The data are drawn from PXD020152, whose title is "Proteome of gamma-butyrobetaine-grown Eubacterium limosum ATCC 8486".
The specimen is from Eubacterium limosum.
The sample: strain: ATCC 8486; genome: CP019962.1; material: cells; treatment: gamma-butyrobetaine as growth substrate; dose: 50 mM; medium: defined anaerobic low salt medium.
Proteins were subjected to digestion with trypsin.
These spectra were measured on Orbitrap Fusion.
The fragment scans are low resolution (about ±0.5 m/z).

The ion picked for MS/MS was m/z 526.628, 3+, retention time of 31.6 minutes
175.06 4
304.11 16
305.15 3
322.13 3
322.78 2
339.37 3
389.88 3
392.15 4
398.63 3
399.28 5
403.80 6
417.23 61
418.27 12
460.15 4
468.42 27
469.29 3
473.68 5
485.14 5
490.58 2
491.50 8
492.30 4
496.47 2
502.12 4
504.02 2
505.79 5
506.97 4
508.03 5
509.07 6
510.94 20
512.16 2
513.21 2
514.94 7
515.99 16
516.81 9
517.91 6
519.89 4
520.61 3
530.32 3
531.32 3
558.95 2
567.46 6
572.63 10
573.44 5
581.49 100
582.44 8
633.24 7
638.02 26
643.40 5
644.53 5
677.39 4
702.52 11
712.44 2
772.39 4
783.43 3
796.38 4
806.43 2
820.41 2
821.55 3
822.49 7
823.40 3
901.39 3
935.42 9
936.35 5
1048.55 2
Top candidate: QHIQGLEEILIER
Match confidence: confident
Alternative assignments: none close
Modified residues: none
Monoisotopic mass: 1576.8573 Da
Share of listed intensity explained: 62%
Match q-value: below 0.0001
Measured neutral mass: 1576.862 Da
Labelled peaks: 581.49 [b10(2+)]; 417.23 [y3]; 468.42 [b8(2+)]; 638.02 [b11(2+)]; 304.11 [y2]; 515.99 [b9-H2O(2+)]; 418.27 [y3 M+1]; 702.52 [b12(2+)]; 572.63 [b10-H2O(2+) or b10-NH3(2+)]; 935.42 [b8]; 403.80 [b7(2+)]; 936.35 [b8 M+1]; 643.40 [y5]; 772.39 [y6]; 677.39 [b6]; 175.06 [y1]; 901.39 [y7]; 530.32 [y4]; 1048.55 [b9]; 806.43 [b7]